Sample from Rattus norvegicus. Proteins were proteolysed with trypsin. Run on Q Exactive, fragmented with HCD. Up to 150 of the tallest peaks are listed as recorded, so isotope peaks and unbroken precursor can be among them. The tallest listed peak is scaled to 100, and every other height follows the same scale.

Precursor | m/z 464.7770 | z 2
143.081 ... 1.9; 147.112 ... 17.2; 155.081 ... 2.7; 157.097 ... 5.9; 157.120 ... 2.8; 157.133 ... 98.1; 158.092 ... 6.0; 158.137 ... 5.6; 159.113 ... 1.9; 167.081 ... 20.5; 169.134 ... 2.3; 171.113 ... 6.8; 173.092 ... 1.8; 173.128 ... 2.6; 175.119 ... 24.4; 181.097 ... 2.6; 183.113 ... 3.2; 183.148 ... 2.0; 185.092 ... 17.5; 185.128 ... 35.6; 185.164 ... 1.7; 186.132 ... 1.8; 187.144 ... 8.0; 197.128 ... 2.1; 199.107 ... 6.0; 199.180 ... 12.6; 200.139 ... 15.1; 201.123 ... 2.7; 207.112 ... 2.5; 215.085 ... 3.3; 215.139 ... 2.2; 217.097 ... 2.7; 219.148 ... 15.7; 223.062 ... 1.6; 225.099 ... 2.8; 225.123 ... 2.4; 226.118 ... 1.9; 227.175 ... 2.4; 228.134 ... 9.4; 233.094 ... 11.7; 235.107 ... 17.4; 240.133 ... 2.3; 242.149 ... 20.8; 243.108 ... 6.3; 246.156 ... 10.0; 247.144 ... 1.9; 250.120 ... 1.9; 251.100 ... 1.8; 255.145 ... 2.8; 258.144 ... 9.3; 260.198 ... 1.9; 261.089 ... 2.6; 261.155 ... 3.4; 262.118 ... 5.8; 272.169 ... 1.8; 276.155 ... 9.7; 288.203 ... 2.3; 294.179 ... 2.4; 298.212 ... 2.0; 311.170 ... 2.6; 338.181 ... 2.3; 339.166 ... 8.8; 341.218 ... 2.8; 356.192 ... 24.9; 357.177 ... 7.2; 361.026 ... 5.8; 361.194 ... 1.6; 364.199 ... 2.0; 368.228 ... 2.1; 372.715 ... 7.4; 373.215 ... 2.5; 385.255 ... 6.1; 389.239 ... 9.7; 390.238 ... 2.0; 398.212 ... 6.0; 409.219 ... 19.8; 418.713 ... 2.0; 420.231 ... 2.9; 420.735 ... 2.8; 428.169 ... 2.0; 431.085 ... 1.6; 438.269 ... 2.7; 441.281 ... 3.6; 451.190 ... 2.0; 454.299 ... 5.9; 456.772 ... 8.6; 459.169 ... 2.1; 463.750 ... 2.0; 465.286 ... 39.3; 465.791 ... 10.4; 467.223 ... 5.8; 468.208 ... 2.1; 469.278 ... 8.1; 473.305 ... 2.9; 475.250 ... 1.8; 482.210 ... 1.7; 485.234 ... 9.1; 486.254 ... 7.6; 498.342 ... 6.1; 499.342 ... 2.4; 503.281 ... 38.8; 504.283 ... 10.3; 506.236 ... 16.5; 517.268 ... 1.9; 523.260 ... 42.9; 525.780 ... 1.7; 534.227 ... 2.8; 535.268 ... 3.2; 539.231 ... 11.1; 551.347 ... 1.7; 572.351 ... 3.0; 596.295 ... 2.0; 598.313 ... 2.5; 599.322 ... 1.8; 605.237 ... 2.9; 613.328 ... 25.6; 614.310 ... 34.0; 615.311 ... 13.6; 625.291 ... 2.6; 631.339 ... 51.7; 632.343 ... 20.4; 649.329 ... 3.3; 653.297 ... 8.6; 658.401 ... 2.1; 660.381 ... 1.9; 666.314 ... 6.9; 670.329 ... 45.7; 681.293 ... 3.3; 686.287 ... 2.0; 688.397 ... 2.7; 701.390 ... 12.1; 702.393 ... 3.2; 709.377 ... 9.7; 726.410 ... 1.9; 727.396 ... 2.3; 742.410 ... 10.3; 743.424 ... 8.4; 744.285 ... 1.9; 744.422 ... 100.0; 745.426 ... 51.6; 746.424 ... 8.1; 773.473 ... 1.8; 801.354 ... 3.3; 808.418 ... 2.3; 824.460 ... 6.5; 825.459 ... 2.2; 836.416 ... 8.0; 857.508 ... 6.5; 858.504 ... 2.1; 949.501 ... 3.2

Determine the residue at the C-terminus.
Lysine [K].

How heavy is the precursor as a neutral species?
Computed: 927.539 Da. Method: (m/z − 1.00728) × 2.

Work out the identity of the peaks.
147.112 → y1
276.155 → y2
389.239 → y3
503.281 → y4
631.339 → y5
744.422 → y6
372.715 → y6^2
857.508 → y7
185.128 → b2
298.212 → b3
258.144 → y2-H2O
486.254 → y4-NH3
613.328 → y5-H2O
614.310 → y5-NH3
726.410 → y6-H2O
727.396 → y6-NH3
364.199 → y6-NH3^2
157.133 → a2
199.180 → internal LI-CO
200.139 → internal NL-CO
227.175 → internal LI
228.134 → internal NL
242.149 → internal IQ
243.108 → internal QN
339.166 → internal NLE-H2O
356.192 → internal IQN
357.177 → internal NLE
469.278 → internal LIQN
485.234 → internal QNLE
158.137 → a2 isotope
186.132 → b2 isotope
373.215 → y6^2 isotope
504.283 → y4 isotope
615.311 → y5-NH3 isotope
632.343 → y5 isotope
745.426 → y6 isotope
746.424 → y6 2nd isotope
858.504 → y7 isotope

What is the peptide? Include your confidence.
{"ALIQNLEK": "99%"}

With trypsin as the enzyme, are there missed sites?
No, none.

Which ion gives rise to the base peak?
m/z 744.422 is due to y6, that is, the last 6 residues (IQNLEK), charge 1+.

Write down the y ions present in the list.
y1, y2, y3, y4, y5, y6 and y7.